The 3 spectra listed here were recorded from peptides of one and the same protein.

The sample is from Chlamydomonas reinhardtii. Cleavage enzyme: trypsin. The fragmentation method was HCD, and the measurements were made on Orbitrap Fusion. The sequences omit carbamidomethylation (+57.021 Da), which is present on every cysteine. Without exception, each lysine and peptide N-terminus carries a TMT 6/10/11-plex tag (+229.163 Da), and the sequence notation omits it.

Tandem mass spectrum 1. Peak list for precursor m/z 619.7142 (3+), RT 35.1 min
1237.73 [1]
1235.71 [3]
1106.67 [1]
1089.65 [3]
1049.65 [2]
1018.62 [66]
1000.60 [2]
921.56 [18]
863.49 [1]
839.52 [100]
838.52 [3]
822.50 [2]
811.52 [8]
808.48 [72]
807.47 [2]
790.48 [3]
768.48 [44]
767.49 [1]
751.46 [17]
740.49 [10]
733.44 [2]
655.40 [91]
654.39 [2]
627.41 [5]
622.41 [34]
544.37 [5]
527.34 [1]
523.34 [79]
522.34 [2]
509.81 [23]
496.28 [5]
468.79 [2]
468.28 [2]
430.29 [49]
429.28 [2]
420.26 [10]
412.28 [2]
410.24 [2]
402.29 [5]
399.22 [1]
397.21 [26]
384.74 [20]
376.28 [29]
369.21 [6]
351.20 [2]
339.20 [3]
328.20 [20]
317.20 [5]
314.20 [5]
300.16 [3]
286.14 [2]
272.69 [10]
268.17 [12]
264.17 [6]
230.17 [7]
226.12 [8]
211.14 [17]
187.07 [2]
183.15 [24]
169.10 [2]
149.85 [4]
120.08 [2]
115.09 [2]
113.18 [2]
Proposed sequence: SIPQLAPLGEVFK
Confidence: 99%
Assignments: 120.08 imm(F) | 169.10 internal-AP | 183.15 internal-IP-CO | 187.07 internal-GE | 211.14 internal-IP | 226.12 internal-PQ | 230.17 intact tag | 268.17 internal-PLG | 286.14 internal-GEV | 300.16 internal-LGE | 317.20 b(1) | 339.20 internal-IPQ | 376.28 y(1) | 397.21 internal-PLGE | 402.29 a(2) | 410.24 internal-PQLA | 412.28 b(2)-H2O | 430.29 b(2) | 496.28 internal-PLGEV | 509.81 y(7)++ | 523.34 y(2) | 527.34 b(3) | 622.41 y(3) | 627.41 a(4) | 655.40 b(4) | 733.44 y(4)-H2O | 740.49 a(5) | 751.46 y(4) | 768.48 b(5) | 808.48 y(5) | 811.52 a(6) | 822.50 b(6)-NH3 | 839.52 b(6) | 921.56 y(6) | 1000.60 y(7)-H2O | 1018.62 y(7) | 1049.65 b(8) | 1089.65 y(8) | 1106.67 b(9) | 1235.71 b(10)

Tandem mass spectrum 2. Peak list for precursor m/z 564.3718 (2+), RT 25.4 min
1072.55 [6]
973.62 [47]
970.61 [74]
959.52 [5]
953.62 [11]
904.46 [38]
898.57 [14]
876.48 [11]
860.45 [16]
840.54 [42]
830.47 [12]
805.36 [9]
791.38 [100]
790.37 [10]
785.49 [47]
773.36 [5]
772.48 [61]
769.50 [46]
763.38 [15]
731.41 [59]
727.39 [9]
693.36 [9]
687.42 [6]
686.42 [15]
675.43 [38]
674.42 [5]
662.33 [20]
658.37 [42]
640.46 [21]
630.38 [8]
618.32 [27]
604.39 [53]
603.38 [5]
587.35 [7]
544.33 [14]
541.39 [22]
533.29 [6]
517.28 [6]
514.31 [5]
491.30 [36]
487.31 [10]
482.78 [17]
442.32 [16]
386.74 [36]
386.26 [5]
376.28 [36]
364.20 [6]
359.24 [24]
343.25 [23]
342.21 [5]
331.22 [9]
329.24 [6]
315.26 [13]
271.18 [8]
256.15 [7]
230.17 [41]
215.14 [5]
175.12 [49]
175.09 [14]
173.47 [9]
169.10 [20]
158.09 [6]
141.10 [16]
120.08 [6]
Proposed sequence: IVVVEAIR
Confidence: 99%
Assignments: 158.09 y(1)-NH3 | 175.12 y(1) | 230.17 intact tag | 271.18 y(2)-NH3 | 315.26 a(1) | 342.21 y(3)-NH3 | 343.25 b(1) | 359.24 y(3) | 442.32 b(2) | 541.39 b(3) | 587.35 y(5) | 640.46 b(4) | 686.42 y(6) | 769.50 b(5) | 785.49 y(7) | 840.54 b(6) | 953.62 b(7)

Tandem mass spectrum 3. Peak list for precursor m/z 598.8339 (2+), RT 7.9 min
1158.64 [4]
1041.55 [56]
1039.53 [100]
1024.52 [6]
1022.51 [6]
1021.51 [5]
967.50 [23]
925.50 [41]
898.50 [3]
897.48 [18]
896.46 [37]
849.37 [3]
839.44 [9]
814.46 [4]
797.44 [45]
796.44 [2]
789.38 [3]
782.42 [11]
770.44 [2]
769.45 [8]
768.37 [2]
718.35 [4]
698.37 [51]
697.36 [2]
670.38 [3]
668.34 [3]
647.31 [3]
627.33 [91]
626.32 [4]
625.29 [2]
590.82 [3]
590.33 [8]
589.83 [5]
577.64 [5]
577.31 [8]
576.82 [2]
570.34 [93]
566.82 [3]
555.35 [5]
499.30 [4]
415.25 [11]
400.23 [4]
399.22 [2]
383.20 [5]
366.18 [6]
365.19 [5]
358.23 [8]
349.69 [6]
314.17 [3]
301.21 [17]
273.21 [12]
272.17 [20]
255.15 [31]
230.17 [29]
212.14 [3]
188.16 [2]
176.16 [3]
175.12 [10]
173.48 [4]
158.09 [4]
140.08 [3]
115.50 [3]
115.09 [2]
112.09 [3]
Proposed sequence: AGGPDAVQPR
Confidence: 99%
Assignments: 112.09 imm(R-NH3) | 158.09 y(1)-NH3 | 175.12 y(1) | 230.17 intact tag | 255.15 y(2)-NH3 | 272.17 y(2) | 273.21 a(1) | 301.21 b(1) | 358.23 b(2) | 383.20 y(3)-NH3 | 400.23 y(3) | 415.25 b(3) | 499.30 y(4) | 570.34 y(5) | 589.83 precursor-H2O++ | 590.33 precursor-NH3++ | 627.33 b(5) | 668.34 y(6)-NH3 | 698.37 b(6) | 769.45 a(7) | 782.42 y(7) | 797.44 b(7) | 839.44 y(8) | 896.46 y(9) | 925.50 b(8)

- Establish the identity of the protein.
  Coatomer subunit gamma (CHLRE_06g310750v5, A0A2K3DRN1).

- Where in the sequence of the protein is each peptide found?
  IVVVEAIR (392-399), AGGPDAVQPR (554-563), SIPQLAPLGEVFK (641-653).

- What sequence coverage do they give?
  Out of 899 residues, 31; that is 3%.